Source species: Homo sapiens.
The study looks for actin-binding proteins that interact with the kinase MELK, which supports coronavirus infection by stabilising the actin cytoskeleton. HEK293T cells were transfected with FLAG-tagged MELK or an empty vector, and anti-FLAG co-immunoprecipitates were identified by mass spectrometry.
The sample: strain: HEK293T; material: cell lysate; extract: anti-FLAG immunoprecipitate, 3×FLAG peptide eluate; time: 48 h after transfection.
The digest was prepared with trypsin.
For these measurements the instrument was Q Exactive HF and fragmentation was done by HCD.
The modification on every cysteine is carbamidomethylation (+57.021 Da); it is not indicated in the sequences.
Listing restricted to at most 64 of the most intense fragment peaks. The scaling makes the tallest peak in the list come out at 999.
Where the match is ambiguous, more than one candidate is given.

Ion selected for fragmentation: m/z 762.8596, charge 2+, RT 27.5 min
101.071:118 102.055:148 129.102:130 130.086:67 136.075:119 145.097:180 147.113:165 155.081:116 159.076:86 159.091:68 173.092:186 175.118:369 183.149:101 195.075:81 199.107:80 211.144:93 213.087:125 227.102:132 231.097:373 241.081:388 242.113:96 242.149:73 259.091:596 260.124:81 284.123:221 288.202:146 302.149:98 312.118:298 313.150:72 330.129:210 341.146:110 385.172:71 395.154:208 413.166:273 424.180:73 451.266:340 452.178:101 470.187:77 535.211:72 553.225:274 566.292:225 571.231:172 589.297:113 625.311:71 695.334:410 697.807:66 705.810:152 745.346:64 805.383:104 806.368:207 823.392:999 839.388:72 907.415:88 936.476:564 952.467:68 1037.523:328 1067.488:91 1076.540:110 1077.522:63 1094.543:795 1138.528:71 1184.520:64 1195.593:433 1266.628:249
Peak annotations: 175.12 -> y_1 +R, 288.20 -> y_2 +L, 451.27 -> y_3 +Y, 566.29 -> y_4 +D, 695.33 -> y_5 +E, 823.39 -> y_6 +Q, 936.48 -> y_7 +I, 1037.52 -> y_8 +T, 1094.54 -> y_9 +G, 1195.59 -> y_10 +T, 1266.63 -> y_11 +A, 259.09 -> b_2 +EE, 330.13 -> b_3 +A, 805.38 -> y_6-18, 806.37 -> y_6-17, 1076.54 -> y_9-18, 1077.52 -> y_9-17, 589.30 -> y_10-18^2, 241.08 -> b_2-18, 312.12 -> b_3-18, 413.17 -> b_4-18, 470.19 -> b_5-18, 571.23 -> b_6-18, 102.06 -> a_1, 231.10 -> a_2, 145.10 -> int. AT-28, 155.08 -> int. AT-18, 159.08 -> int. TG, 173.09 -> int. AT, 242.11 -> int. TGT-18, 242.15 -> int. IQ, 260.12 -> int. TGT, 101.07 -> Imm-Q, 136.08 -> Imm-Y
Suggested sequence: EEATGTIQEDYLR (prob. 0.99)
Elemental formula: C64H101N17O26
Error: -3.7 ppm
Explained intensity: 74%
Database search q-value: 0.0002
Observed mass: 1523.705 Da